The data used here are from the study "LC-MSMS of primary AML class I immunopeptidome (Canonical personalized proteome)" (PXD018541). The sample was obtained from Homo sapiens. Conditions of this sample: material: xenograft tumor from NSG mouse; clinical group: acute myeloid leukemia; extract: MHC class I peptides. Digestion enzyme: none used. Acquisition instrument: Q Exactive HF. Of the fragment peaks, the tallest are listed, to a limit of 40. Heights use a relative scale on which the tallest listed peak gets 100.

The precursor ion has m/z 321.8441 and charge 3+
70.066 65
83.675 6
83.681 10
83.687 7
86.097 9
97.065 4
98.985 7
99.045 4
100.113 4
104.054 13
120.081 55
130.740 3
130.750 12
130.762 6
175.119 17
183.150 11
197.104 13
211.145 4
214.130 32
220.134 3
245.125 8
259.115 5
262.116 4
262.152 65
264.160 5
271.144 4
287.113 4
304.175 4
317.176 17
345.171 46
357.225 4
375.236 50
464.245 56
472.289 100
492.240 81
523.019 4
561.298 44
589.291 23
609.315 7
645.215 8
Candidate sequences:
1. GRMFPISR, 99%
Modified residues: none | Precursor mass error: -1.6 ppm | Bonds covered: 6 of 7 | Source protein: Multifunctional methyltransferase subunit TRM112-like protein (TRMT112, Q9UI30) | Taxon: Homo sapiens | Observed mass: 962.510 Da | Residues the ladder does not order: G1-R2
Ions assigned: 472.289 y4, 492.240 b4, 70.066 imm(P), 262.152 y2, 464.245 a4, 120.081 imm(F), 375.236 y3, 345.171 b3, 561.298 a5, 214.130 b2, 589.291 b5, 317.176 a3, 175.119 y1, 197.104 b2-NH3, 104.054 imm(M), 183.150 internal-PI-CO, 86.097 imm(L/I), 245.125 y2-NH3, 211.145 internal-PI, 357.225 y3-H2O